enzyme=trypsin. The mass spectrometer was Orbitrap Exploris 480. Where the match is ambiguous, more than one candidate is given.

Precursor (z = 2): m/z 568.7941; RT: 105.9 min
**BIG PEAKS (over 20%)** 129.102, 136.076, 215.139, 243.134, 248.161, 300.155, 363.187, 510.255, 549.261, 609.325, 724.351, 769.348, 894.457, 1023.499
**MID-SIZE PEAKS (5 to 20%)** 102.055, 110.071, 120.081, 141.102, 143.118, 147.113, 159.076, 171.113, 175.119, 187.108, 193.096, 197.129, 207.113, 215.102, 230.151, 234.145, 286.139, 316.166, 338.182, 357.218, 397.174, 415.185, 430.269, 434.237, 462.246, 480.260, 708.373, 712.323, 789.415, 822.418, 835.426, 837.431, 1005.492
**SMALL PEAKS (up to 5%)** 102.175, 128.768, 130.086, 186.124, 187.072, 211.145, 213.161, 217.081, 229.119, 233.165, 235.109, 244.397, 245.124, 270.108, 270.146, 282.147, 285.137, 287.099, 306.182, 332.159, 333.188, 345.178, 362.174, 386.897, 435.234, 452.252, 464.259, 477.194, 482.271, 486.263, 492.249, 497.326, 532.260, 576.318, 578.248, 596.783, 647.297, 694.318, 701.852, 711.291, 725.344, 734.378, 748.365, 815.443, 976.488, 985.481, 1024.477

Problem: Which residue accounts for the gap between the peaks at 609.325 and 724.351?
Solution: A difference of 115.026 is observed; it matches aspartate (D), residue mass 115.027.

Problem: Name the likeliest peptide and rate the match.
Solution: {"LEGIDVFDTK": "99%"}

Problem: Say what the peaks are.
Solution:
mz,ion
102.06,E immonium
120.08,F immonium
129.10,y1-18
130.09,y1-17
143.12,internal GI-28
147.11,y1
159.08,internal EG-28
171.11,internal GI
187.07,internal EG
187.11,internal DV-28
215.10,internal DV
215.14,a2
217.08,internal DT
229.12,internal ID
230.15,y2-18
243.13,b2
248.16,y2
282.15,b3-18
286.14,internal GID
300.16,b3
345.18,y3-18
362.17,internal DVF
363.19,y3
415.19,internal EGID
492.25,y4-18
510.26,y4
609.33,y5
724.35,y6
837.43,y7
894.46,y8
1005.49,y9-18
1023.50,y9